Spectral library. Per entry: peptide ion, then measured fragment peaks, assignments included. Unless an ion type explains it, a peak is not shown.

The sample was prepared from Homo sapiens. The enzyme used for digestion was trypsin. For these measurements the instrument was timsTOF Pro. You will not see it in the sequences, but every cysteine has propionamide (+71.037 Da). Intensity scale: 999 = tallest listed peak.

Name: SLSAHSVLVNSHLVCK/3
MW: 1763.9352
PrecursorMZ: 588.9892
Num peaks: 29
321.159 511 y2
383.166 314 internal SAHS
420.227 638 y3
436.226 161 y7^2
468.259 173 a5
493.270 170 y13^3
496.253 160 b5
533.312 616 y4
582.979 381 parent-H2O^3
583.286 247 b6
608.318 254 b12-NH3^2
616.821 406 b12^2
626.847 171 y11-NH3^2
635.351 202 y11^2
664.337 377 b7-H2O
670.371 374 y5
682.349 489 b7
695.371 175 y12-NH3^2
703.888 337 y12^2
722.889 375 b14^2
739.398 271 y13^2
757.409 508 y6
767.439 170 a8
782.916 209 y14^2
795.437 540 b8
871.448 999 y7
894.502 307 b9
970.514 187 y8
1095.582 200 b11
How sure: 0.99